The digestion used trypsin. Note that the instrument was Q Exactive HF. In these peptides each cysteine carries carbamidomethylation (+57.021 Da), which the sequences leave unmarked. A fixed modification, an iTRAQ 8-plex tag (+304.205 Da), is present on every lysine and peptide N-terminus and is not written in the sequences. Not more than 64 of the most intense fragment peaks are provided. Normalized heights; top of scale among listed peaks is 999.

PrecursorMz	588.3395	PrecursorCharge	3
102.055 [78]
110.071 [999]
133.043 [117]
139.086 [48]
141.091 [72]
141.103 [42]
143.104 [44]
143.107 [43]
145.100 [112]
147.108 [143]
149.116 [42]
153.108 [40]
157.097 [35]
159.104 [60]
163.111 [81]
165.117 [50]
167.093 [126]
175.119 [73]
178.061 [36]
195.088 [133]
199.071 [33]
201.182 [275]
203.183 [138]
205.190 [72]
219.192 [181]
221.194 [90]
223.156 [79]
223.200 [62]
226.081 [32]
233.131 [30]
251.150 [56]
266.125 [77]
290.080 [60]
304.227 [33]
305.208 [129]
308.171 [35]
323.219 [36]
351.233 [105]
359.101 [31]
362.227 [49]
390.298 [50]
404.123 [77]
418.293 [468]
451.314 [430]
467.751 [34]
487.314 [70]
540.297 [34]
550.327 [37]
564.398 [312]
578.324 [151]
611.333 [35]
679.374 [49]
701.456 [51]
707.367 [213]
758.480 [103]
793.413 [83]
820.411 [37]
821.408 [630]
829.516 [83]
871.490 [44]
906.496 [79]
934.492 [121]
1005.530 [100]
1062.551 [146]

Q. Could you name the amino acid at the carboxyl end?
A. Lysine, written K.

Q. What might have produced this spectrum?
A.
* LCENIAGHLK | very strong

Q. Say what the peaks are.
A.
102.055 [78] [imm E]
110.071 [999] [imm H]
133.043 [117] [imm C(cam)]
139.086 [48] [unassigned]
141.091 [72] [unassigned]
141.103 [42] [unassigned]
143.104 [44] [unassigned]
143.107 [43] [unassigned]
145.100 [112] [unassigned]
147.108 [143] [unassigned]
149.116 [42] [unassigned]
153.108 [40] [unassigned]
157.097 [35] [unassigned]
159.104 [60] [unassigned]
163.111 [81] [unassigned]
165.117 [50] [unassigned]
167.093 [126] [internal-GH-CO]
175.119 [73] [unassigned]
178.061 [36] [unassigned]
195.088 [133] [internal-GH]
199.071 [33] [unassigned]
201.182 [275] [unassigned]
203.183 [138] [unassigned]
205.190 [72] [unassigned]
219.192 [181] [unassigned]
221.194 [90] [unassigned]
223.156 [79] [internal-HL-CO]
223.200 [62] [unassigned]
226.081 [32] [unassigned]
233.131 [30] [unassigned]
251.150 [56] [internal-HL]
266.125 [77] [internal-AGH]
290.080 [60] [internal-CE]
304.227 [33] [unassigned]
305.208 [129] [whole tag]
308.171 [35] [internal-GHL]
323.219 [36] [unassigned]
351.233 [105] [y3++]
359.101 [31] [unassigned]
362.227 [49] [unassigned]
390.298 [50] [a1]
404.123 [77] [internal-CEN]
418.293 [468] [b1]
451.314 [430] [y1]
467.751 [34] [unassigned]
487.314 [70] [unassigned]
540.297 [34] [unassigned]
550.327 [37] [a2]
564.398 [312] [y2]
578.324 [151] [b2]
611.333 [35] [unassigned]
679.374 [49] [a3]
701.456 [51] [y3]
707.367 [213] [b3]
758.480 [103] [y4]
793.413 [83] [a4]
820.411 [37] [unassigned]
821.408 [630] [b4]
829.516 [83] [y5]
871.490 [44] [unassigned]
906.496 [79] [a5]
934.492 [121] [b5]
1005.530 [100] [b6]
1062.551 [146] [b7]

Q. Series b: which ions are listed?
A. b1, b2, b3, b4, b5, b6 and b7.

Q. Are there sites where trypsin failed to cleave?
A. Missed sites: 0.